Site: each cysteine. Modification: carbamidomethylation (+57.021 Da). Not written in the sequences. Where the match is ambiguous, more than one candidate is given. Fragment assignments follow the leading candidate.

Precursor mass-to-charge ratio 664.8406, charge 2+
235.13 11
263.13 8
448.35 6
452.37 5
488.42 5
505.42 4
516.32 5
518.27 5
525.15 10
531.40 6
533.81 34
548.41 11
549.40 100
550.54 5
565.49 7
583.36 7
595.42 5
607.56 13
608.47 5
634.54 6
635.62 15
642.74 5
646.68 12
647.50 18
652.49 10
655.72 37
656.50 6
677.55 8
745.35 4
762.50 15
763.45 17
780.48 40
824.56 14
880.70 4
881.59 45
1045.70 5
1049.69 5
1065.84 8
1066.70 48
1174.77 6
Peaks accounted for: 452.37 -> y4; 549.40 -> y5; 677.55 -> y6; 824.56 -> y7; 881.59 -> y8; 1066.70 -> y10; 533.81 -> y10++; 583.36 -> y11++; 263.13 -> b2; 448.35 -> b4; 652.49 -> b6; 780.48 -> b7; 1045.70 -> b10; 1174.77 -> b11; 531.40 -> y5-H2O; 1049.69 -> y10-NH3; 525.15 -> y10-H2O++; 488.42 -> b5-NH3; 634.54 -> b6-H2O; 762.50 -> b7-H2O; 763.45 -> b7-NH3; 235.13 -> a2; 655.72 -> prec-H2O++; 550.54 -> y5 M+1
Shortlist:
* YVGQGFQPPAEK[Label:13C(6)15N(2)] | 0.99
Molecular formula: C55[13C]6H89N13[15N]2O18
Monoisotopic mass: 1327.6652 Da
Error: +1.1 ppm
Explained intensity: 78%
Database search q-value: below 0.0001
Neutral mass: 1327.667 Da

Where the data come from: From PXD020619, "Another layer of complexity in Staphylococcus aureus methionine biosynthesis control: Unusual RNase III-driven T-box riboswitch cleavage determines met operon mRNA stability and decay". The biological material was derived from Staphylococcus aureus subsp. aureus str. Newman. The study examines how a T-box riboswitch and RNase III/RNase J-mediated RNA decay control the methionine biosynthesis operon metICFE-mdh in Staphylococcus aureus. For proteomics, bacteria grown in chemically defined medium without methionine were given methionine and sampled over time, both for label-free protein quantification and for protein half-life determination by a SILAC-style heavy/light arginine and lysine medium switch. Digestion: trypsin. The fragments were produced by CID. MS2 resolution: low (0.5 m/z tolerance).